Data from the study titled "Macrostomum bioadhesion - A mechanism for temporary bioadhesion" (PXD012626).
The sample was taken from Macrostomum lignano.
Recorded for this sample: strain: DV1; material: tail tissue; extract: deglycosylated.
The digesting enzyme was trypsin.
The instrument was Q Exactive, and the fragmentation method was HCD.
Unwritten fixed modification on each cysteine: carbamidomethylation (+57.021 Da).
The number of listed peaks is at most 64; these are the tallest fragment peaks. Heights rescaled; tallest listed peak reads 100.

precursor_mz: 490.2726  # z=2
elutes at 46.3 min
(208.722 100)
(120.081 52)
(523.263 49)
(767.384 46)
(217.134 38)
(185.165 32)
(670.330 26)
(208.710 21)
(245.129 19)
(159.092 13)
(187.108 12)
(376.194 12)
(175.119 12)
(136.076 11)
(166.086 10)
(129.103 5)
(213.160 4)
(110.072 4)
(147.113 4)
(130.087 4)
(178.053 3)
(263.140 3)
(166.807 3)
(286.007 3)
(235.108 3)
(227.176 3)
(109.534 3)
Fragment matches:
120.081 → Imm-F
523.263 → y5
767.384 → y7
217.134 → int. PF-28
185.165 → a2
670.330 → y6
245.129 → int. PF
376.194 → y4
175.119 → y1
213.160 → b2
Proposed sequence: VIPFFGGSR
Probability correct: 0.99
Also possible: none in contention
Matched intensity: 59%
Bonds covered: 5 of 8
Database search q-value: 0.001
Neutral mass: 978.531 Da
Order taken from the database: V1-I2, G6-S8